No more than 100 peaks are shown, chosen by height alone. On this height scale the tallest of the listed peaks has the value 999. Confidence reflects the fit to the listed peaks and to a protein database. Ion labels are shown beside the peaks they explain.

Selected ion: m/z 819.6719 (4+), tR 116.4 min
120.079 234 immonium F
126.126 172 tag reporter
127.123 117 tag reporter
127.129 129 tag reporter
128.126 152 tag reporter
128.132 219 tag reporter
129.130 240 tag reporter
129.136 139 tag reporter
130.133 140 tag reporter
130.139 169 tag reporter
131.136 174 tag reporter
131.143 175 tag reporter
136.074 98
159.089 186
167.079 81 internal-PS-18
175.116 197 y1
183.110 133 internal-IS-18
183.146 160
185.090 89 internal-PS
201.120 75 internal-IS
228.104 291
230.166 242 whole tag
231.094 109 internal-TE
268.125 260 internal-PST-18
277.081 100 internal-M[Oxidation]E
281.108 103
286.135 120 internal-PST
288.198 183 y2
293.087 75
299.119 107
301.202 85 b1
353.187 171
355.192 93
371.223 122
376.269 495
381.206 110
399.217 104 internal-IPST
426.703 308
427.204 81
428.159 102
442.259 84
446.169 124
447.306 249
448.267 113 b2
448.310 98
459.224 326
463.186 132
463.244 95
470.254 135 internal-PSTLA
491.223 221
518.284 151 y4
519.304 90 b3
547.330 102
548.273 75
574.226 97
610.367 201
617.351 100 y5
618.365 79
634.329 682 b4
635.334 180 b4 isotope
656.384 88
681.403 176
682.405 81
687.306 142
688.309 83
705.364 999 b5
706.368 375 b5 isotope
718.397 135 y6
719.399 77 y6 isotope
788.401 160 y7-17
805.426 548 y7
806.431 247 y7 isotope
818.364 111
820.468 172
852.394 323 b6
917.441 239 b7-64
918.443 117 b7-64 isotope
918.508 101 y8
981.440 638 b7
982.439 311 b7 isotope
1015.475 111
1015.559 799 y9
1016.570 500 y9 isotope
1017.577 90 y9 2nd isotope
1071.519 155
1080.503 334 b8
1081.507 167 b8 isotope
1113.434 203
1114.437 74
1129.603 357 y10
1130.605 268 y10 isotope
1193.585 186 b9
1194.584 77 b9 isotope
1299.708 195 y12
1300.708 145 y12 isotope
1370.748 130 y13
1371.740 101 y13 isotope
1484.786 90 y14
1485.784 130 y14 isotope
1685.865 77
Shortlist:
1. [TMT6plex]-AFADAM[Oxidation]EVIPSTLAENAGLNPISTVTELR (confidence 0.99)
Modifications: a TMT 6/10/11-plex tag on the N-terminus and oxidation on M6
Elemental formula: C140[13C]4H236N35[15N]O48S
Explained intensity: 69%
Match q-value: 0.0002
Protein match: T-complex protein 1 subunit delta (Cct4, P80315)
Taxon: Mus musculus
Observed mass: 3274.658 Da

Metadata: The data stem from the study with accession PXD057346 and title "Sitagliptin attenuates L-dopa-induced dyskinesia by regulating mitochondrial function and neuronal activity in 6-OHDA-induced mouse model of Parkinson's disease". The sample comes from Mus musculus. Conditions of this sample: run type: fraction series; material: striatum; mixed conditions: vehicle + L-dopa and sitagliptin + L-dopa; fraction: fraction 03. Digestion: trypsin. Tandem mass spectra were obtained on Orbitrap Exploris 240 by means of HCD fragmentation.